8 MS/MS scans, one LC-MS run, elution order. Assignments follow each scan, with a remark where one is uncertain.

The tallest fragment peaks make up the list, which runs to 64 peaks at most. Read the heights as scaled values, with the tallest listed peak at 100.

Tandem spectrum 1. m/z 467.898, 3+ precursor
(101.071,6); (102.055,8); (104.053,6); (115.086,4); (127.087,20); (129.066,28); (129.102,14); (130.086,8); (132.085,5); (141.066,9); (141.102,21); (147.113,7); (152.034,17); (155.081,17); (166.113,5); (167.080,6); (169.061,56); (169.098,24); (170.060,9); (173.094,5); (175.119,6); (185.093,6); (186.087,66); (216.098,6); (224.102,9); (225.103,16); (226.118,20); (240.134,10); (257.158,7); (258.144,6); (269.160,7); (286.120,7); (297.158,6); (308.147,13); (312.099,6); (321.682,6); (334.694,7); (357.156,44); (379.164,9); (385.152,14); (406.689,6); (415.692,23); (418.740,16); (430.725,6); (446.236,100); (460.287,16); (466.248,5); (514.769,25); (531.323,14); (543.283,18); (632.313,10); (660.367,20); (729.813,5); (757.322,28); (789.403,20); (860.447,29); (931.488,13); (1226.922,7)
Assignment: GQMGPAAEEAK(cam)QK, medium
Marked peaks: 186.087 (b2), 169.061 (b2-NH3), 357.156 (internal-MGPA), 860.447 (y7), 514.769 (y9++), 660.367 (y5), 226.118 (internal-GPA), 789.403 (y6), 543.283 (y10++), 460.287 (y3), 531.323 (y4), 129.102 (y1-H2O), 931.488 (y8), 240.134 (internal-PAA), 130.086 (y1-NH3), 102.055 (imm. E), 286.120 (internal-MGP), 147.113 (y1), 257.158 (y2-H2O), 321.682 (y5-H2O++), 297.158 (internal-GPAA), 258.144 (y2-NH3), 104.053 (imm. M), 430.725 (y7++), 101.071 (imm. Q), 466.248 (y8++)

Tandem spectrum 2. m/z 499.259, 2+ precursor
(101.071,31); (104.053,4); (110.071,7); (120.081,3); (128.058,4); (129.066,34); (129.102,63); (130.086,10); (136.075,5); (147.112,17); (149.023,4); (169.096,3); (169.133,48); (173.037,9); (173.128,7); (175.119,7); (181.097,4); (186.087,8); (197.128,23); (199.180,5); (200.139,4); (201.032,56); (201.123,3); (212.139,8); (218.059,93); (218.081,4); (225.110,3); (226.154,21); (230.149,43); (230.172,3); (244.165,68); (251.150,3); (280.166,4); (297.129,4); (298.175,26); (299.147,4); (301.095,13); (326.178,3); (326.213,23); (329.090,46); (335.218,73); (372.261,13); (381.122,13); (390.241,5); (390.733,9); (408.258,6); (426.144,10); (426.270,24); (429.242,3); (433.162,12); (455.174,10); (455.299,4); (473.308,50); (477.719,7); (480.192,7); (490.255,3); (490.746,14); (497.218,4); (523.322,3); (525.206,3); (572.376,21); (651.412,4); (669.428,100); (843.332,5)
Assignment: C(cam)GQ(-nh3)PVTKPK, medium
Marked peaks: 669.428 (y6), 218.059 (b2), 335.218 (y6++), 244.165 (y2), 129.102 (y1-H2O), 473.308 (y4), 169.133 (internal-PV-CO), 329.090 (b3), 230.149 (internal-TK), 298.175 (internal-PVT), 426.270 (internal-PVTK), 326.213 (y6-H2O++), 197.128 (internal-PV), 572.376 (y5), 226.154 (y2-H2O), 147.112 (y1), 490.746 (prec-NH3++), 301.095 (a3), 372.261 (y3), 130.086 (y1-NH3), 426.144 (b4), 390.733 (y7++), 212.139 (internal-TK-H2O), 173.128 (internal-VT-CO), 651.412 (y6-H2O), 497.218 (a5), 280.166 (internal-PVT-H2O), 455.299 (y4-H2O), 201.123 (internal-VT), 490.255 (prec-H2O++), 525.206 (b5), 523.322 (internal-PVTKP)

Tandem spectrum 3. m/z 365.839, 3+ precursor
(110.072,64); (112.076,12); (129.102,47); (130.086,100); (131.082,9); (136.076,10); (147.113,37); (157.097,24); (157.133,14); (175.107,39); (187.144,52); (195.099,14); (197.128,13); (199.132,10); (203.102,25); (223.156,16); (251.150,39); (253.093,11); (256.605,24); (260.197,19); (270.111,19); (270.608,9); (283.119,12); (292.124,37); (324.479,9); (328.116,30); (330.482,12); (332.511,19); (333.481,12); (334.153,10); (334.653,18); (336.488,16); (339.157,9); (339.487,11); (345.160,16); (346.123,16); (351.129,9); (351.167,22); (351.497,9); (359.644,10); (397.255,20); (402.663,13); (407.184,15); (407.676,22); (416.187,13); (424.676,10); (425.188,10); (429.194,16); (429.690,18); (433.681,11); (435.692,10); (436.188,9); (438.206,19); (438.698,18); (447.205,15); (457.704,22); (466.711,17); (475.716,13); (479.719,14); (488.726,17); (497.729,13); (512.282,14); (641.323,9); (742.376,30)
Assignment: unassigned

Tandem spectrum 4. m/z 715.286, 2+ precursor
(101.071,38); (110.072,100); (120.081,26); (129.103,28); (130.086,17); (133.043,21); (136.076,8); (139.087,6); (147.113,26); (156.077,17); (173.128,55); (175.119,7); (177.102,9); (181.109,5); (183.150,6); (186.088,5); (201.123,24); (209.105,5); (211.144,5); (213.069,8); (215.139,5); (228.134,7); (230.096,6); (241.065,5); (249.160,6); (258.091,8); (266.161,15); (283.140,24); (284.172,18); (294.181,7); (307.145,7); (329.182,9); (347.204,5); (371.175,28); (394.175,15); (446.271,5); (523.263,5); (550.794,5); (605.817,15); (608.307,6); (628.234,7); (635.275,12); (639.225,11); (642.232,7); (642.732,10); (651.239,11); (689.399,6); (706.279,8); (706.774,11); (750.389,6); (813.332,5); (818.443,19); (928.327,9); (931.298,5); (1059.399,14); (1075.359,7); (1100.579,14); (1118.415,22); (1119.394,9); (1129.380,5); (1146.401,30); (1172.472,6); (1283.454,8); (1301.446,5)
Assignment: C(cam)PLMDC(cam)EFAHK + a sodium ion in place of a proton (+21.982 Da) (site open), fairly high
Marked peaks: 110.072 (imm. H), 1146.401 (b9), 371.175 (b3), 129.103 (y1-H2O), 147.113 (y1), 120.081 (imm. F), 1118.415 (a9), 133.043 (a1), 284.172 (y2), 130.086 (y1-NH3), 266.161 (y2-H2O), 1059.399 (y8), 635.275 (y10++), 706.774 (prec-NH3++), 642.732 (b10++ isotope), 1283.454 (b10), 706.279 (prec-H2O++), 258.091 (b2), 1075.359 (b8), 642.232 (b10++), 183.150 (internal-PL-CO), 230.096 (a2), 813.332 (y6), 211.144 (internal-PL), 181.109 (internal-AH-CO), 209.105 (internal-AH)

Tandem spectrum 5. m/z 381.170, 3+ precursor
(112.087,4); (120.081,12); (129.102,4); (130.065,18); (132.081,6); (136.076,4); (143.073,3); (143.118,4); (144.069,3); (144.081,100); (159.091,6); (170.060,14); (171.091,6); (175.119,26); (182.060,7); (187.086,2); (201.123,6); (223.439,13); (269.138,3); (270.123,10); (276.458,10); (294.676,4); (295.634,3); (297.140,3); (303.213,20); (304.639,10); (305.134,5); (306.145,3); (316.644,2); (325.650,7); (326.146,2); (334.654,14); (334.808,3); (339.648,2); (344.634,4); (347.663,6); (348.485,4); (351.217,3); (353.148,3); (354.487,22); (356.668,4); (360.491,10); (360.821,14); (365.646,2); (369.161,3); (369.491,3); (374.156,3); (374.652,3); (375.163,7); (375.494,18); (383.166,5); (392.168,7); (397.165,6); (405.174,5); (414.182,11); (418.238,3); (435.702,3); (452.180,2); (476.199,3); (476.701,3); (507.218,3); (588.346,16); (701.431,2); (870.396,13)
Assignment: QWDTVGLER plus a calcium ion in place of two protons (+37.947 Da), site not determined, low
Marked peaks: 175.119 (y1), 375.494 (prec-NH3+++), 414.182 (y7++), 276.458 (y7+++), 375.163 (prec-H2O+++), 159.091 (imm. W), 347.663 (y6-H2O++), 405.174 (y7-H2O++), 356.668 (y6++), 112.087 (imm. R-NH3), 306.145 (y5++), 507.218 (y8++)

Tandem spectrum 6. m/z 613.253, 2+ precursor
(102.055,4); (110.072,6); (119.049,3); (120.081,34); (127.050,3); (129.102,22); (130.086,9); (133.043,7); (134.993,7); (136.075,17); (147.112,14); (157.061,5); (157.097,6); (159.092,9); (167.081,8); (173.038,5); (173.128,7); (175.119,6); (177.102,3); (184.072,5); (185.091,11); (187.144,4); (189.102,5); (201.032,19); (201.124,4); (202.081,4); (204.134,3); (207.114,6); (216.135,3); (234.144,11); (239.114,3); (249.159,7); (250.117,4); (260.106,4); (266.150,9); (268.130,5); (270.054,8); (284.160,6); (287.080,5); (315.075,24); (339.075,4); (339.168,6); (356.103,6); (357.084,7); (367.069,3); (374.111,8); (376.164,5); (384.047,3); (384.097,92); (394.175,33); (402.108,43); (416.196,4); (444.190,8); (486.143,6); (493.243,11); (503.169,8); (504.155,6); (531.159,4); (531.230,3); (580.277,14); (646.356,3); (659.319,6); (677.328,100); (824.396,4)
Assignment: C(pyrocam)GNSFPSVC(cam)SK, medium
Marked peaks: 677.328 (y6), 384.097 (b4-H2O), 402.108 (b4), 120.081 (imm. F), 394.175 (y3), 315.075 (b3), 129.102 (y1-H2O), 201.032 (b2), 580.277 (y5), 147.112 (y1), 234.144 (y2), 185.091 (internal-PS), 493.243 (y4), 266.150 (internal-PSV-H2O), 130.086 (y1-NH3), 374.111 (a4), 167.081 (internal-PS-H2O), 444.190 (internal-PSVC(cam)), 133.043 (imm. C(cam)), 659.319 (y6-H2O), 157.097 (internal-PS-CO), 339.168 (y6++), 284.160 (internal-PSV), 287.080 (a3), 184.072 (internal-NS-H2O), 173.038 (a2), 376.164 (y3-H2O), 824.396 (y7), 260.106 (internal-VC(cam)), 202.081 (internal-NS), 531.159 (b5-H2O), 216.135 (y2-H2O)

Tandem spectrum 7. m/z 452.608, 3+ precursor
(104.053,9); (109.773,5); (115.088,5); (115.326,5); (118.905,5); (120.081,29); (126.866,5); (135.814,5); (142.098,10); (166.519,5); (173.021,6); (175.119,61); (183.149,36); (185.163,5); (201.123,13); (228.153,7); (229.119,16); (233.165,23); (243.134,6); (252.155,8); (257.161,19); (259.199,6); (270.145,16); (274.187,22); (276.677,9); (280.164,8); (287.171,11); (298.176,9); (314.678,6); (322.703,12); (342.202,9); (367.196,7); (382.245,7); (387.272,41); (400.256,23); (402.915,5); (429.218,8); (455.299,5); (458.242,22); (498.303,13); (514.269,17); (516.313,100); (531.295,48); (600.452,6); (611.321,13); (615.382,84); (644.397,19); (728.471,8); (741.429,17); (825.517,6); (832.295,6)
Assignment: TK(cam)LMPIVEIVR, low; (cam)-TKLMPIVEIVR, very low
The site of the modification is ambiguous.
Marked peaks (best match): 516.313 (y4), 615.382 (y5), 175.119 (y1), 531.295 (b4), 387.272 (y3), 400.256 (b3), 274.187 (y2), 257.161 (y2-NH3), 514.269 (b4-NH3), 741.429 (b6), 229.119 (internal-VE), 270.145 (b2-NH3), 498.303 (y4-H2O), 611.321 (b5-NH3), 201.123 (internal-VE-CO), 287.171 (b2), 342.202 (internal-IVE), 104.053 (imm. M), 728.471 (y6), 382.245 (b3-H2O), 243.134 (internal-EI), 314.678 (b5++), 825.517 (y7)

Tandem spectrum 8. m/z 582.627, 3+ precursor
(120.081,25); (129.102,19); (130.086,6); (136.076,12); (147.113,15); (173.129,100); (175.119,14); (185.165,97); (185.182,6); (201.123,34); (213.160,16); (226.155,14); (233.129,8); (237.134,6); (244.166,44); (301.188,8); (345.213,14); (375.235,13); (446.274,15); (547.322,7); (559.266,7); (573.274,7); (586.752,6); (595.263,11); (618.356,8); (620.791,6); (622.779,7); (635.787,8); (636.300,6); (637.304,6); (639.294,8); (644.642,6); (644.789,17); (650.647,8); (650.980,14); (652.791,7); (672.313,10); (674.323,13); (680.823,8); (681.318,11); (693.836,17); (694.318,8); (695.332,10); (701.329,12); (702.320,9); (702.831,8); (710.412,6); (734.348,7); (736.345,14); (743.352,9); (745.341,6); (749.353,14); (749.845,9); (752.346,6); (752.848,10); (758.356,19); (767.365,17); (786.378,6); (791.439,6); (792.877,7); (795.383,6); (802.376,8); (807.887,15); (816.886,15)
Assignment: IVESPYVLSFIDTPK with a calcium ion in place of two protons (+37.947 Da); the site is not settled, low
Marked peaks: 185.165 (a2), 244.166 (y2), 120.081 (imm. F), 758.356 (y13-H2O++), 129.102 (y1-H2O), 693.836 (y12-H2O++), 767.365 (y13++), 213.160 (b2), 147.113 (y1), 807.887 (y14-H2O++), 345.213 (y3), 226.155 (y2-H2O), 136.076 (imm. Y), 130.086 (y1-NH3)

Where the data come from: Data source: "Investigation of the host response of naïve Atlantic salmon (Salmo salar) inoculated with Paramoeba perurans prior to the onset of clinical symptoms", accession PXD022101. The biological source of the sample is Salmo salar. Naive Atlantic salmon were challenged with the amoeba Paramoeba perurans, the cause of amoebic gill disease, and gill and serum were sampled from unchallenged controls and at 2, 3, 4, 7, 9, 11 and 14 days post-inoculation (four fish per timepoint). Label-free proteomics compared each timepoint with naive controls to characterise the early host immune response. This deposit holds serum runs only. The sample: material: blood serum. The enzyme used for digestion was trypsin. Tandem mass spectra were obtained on Q Exactive by means of HCD fragmentation.